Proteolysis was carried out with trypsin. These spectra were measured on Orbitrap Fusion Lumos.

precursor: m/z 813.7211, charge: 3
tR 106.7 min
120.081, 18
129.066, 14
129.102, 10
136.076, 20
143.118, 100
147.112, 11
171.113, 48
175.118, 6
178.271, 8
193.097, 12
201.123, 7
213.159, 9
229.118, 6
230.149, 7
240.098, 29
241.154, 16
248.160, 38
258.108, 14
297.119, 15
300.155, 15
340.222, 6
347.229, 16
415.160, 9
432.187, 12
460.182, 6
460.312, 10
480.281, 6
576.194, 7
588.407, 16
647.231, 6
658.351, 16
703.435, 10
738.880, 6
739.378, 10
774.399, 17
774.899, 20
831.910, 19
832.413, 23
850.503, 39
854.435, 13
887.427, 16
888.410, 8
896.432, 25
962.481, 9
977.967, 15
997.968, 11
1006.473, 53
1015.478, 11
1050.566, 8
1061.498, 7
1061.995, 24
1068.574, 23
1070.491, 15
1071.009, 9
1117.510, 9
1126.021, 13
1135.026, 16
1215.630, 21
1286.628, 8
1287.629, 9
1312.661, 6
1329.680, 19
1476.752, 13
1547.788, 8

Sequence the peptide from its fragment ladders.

A neutral mass of 2438.141 Da follows from the precursor at m/z 813.7211 with charge 3+.

Stepping through the y ions from the C-terminus, beginning from water plus a proton (19.018):
y1 147.112: +128.094 = K
y2 248.160: +101.048 = T
y3 347.229: +99.069 = V
y4 460.312: +113.083 = L/I
y5 588.407: +128.095 = K
y6 703.435: +115.028 = D
y7 850.503: +147.068 = F
y(n) 1068.574: +218.071 = perhaps A + M(+15.99), or M + S (order unknown)
y(n) 1215.630: +147.056 = F
y(n) 1329.680: +114.050 = N
y(n) 1476.752: +147.072 = F
y(n) 1547.788: +71.036 = A
Delta (MH+ - last y): 891.36 = a gap of unknown composition

The b ions, taken from the N-terminus, build up from a proton (1.007):
b2 171.113: +170.106 = perhaps A + V, or G + L/I (order unknown)
b3 300.155: +129.042 = E

Across the two ladders, b 300.155 to the complement of y 1547.788: 592.21 = a gap of unknown composition

Together the steps give (170.106 Da)E(592.21 Da)AFNF(218.071 Da)FDKLVTK, with each open stretch written as its mass. L = Leu or Ile.

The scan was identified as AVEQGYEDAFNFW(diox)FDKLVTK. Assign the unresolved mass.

The gap of 170.106 is AV, calculated 170.106.
The gap of 592.21 is QGYED, calculated 592.213.
The gap of 218.071 is W(diox), calculated 218.069.
The peptide's calculated mass is 2438.143 Da.

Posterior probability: 90%
Identified fragments: 147.112 is y1+; 248.160 is y2+; 347.229 is y3+; 460.312 is y4+; 588.407 is y5+; 703.435 is y6+; 850.503 is y7+; 1068.574 is y8+; 1215.630 is y9+; 1329.680 is y10+; 1476.752 is y11+; 738.880 is y11++; 1547.788 is y12+; 774.399 is y12++; 831.910 is y13++; 896.432 is y14++; 977.967 is y15++; 1006.473 is y16++; 1135.026 is y18++; 171.113 is b2+; 300.155 is b3+; 129.102 is y1-H2O+; 230.149 is y2-H2O+; 1050.566 is y8-H2O+; 1312.661 is y10-NH3+; 887.427 is y14-H2O++; 997.968 is y16-NH3++; 1061.498 is y17-H2O++; 1061.995 is y17-NH3++; 1126.021 is y18-H2O++; 143.118 is a2+; 201.123 is int VT; 213.159 is int LV; 229.118 is int VE; 240.098 is int EQ-H2O; 258.108 is int EQ; 120.081 is imm F; 136.076 is imm Y; 739.378 is y11++ 13C; 774.899 is y12++ 13C; 832.413 is y13++ 13C